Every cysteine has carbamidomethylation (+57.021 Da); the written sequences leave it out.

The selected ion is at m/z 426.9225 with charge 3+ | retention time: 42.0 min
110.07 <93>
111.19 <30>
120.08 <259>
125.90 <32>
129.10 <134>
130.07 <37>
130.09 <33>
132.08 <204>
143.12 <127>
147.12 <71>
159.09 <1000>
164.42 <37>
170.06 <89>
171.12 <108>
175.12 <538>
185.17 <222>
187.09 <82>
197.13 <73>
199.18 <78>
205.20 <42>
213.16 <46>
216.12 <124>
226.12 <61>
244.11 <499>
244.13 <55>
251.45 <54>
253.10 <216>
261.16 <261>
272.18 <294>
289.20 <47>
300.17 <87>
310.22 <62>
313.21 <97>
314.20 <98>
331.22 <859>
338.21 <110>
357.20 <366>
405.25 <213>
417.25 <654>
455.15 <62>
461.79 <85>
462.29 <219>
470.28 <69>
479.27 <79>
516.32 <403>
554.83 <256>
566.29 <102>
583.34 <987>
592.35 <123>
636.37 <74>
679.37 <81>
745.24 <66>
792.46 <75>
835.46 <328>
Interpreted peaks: 175.12 [y1] | 331.22 [y2] | 405.25 [y6²⁺] | 461.79 [y7²⁺] | 554.83 [y8²⁺] | 583.34 [y9²⁺] | 171.12 [b2] | 357.20 [b3] | 470.28 [b4] | 313.21 [y2-H2O] | 314.20 [y2-NH3] | 566.29 [y4-NH3] | 679.37 [y5-NH3] | 792.46 [y6-NH3] | 143.12 [a2] | 216.12 [internal-GW-CO] | 244.11 [internal-GW] | 253.10 [internal-HD] | 272.18 [internal-WI-CO] | 300.17 [internal-WI] | 110.07 [imm(H)] | 159.09 [imm(W)]
Peptide candidates: {"LGWILIHDRR": "99%"}
Matched intensity: 61%
Bond coverage: 6 of 9
Protein match: Tyrosine aminotransferase (TAT, P17735)
Neutral mass: 1277.746 Da
Order not shown by the fragments: L5-D8

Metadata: The sample was sourced from Homo sapiens. The digest was prepared with trypsin. Fragmentation | HCD.